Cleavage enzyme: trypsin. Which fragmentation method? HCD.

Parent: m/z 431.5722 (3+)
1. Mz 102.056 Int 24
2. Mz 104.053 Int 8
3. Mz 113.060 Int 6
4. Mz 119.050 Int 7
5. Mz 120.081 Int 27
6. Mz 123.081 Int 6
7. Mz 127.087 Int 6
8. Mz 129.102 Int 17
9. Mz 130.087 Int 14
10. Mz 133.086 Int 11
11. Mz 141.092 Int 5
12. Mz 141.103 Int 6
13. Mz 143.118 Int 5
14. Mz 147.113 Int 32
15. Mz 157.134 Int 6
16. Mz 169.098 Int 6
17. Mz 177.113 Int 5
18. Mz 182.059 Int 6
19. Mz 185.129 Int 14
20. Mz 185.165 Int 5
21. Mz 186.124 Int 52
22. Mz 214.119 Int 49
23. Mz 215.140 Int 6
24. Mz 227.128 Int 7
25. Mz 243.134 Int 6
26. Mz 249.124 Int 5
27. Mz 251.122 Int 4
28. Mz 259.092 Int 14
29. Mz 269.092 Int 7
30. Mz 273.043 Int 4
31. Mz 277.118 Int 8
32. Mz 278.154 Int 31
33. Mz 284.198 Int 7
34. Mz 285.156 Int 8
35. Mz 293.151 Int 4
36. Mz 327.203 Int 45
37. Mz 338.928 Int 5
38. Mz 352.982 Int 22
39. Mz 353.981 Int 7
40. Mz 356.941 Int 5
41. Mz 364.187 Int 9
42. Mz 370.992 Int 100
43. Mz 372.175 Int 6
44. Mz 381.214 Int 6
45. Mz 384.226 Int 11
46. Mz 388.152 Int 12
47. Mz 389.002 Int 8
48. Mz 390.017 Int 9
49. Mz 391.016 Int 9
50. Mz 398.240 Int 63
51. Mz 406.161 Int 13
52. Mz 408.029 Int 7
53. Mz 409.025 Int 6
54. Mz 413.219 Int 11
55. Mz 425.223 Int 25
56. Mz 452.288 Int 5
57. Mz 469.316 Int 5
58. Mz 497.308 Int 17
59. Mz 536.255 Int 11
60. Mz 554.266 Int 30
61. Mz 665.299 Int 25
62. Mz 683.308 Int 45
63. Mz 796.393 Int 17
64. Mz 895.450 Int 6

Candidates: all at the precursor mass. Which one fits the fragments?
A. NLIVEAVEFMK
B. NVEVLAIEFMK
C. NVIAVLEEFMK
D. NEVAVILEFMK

The answer is C.

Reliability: 99%
Fragment annotation: 102.056 [imm(E)] | 104.053 [imm(M)] | 120.081 [imm(F)] | 129.102 [y1-H2O] | 130.087 [y1-NH3] | 147.113 [y1] | 157.134 [int. IA-CO] | 185.129 [int. IA] | 186.124 [a2] | 214.119 [b2] | 215.140 [int. LE-CO] | 243.134 [int. LE] | 249.124 [int. EF-CO] | 259.092 [int. EE] | 277.118 [int. EF] | 278.154 [y2] | 284.198 [int. VIA] | 327.203 [b3] | 372.175 [int. LEE] | 381.214 [b4-NH3] | 388.152 [int. EEF-H2O] | 398.240 [b4] | 406.161 [int. EEF] | 425.223 [y3] | 469.316 [a5] | 497.308 [b5] | 536.255 [y4-H2O] | 554.266 [y4] | 665.299 [y5-H2O] | 683.308 [y5] | 796.393 [y6]